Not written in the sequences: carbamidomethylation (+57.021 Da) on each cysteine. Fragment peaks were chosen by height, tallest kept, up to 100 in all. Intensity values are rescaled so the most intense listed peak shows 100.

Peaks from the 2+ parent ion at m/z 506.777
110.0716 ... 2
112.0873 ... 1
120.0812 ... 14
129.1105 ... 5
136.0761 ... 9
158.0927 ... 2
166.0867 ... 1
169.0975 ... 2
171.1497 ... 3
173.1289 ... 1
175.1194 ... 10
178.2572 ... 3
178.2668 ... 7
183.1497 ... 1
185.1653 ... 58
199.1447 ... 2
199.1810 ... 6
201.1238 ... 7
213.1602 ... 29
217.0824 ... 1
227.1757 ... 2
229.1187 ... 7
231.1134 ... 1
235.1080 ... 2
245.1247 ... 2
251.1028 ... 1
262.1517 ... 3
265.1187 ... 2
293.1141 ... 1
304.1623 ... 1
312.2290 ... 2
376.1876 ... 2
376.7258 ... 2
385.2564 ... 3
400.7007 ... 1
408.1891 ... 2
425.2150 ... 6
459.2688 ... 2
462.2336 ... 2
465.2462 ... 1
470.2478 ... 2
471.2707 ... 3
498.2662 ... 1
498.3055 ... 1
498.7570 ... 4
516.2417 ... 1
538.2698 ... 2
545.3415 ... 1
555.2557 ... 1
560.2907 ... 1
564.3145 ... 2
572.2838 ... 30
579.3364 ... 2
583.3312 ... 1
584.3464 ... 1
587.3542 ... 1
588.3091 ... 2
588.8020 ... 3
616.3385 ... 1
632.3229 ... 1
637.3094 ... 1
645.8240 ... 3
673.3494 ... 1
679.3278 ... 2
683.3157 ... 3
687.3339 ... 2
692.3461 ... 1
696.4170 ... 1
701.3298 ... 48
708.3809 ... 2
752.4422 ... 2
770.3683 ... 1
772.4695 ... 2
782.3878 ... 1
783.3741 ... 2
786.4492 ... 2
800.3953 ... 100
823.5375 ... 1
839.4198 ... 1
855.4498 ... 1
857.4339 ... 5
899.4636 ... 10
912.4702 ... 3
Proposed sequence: LVVEFYSR
Conf.: high
Modified residues: none
Chemical formula: C48H73N11O13
Theoretical neutral mass: 1011.5389 Da
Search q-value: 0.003
Protein: Small ribosomal subunit protein uS4 (rpsD, Q2K7U4)
Residues: 198-205
Protein's organism: Rhizobium etli
Measured neutral mass: 1011.539 Da
Specificity: one end was not made by the enzyme
Stretches of unproven order: none
Annotation: [(112.0873, "imm. R-17"), (120.0812, "imm. F"), (136.0761, "imm. Y"), (158.0927, "y1-17"), (171.1497, "int VV-28"), (175.1194, "y1"), (185.1653, "a2"), (199.1447, "int VV"), (201.1238, "int VE-28"), (213.1602, "b2"), (229.1187, "int VE"), (245.1247, "y2-17"), (251.1028, "int YS"), (262.1517, "y2"), (312.2290, "b3"), (376.1876, "int VEF"), (400.7007, "y6^2"), (408.1891, "y3-17"), (425.2150, "y3"), (498.2662, "p-17^2"), (555.2557, "y4-17"), (572.2838, "y4"), (683.3157, "y5-18"), (701.3298, "y5"), (782.3878, "y6-18"), (783.3741, "y6-17"), (800.3953, "y6"), (899.4636, "y7")]

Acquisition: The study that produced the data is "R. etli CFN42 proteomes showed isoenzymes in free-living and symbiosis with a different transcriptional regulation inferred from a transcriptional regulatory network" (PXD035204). The sample comes from Rhizobium etli CFN 42. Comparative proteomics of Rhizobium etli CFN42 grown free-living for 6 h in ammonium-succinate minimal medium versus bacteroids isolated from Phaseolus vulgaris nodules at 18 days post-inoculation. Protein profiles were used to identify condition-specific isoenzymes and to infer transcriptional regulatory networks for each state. Sample details: strain: CFN42; material: free-living cells; setting: free-living culture; time: 6 h growth; medium: minimal medium with ammonium chloride and succinate. Digested with trypsin. The spectra come from LTQ, and fragmentation was by HCD.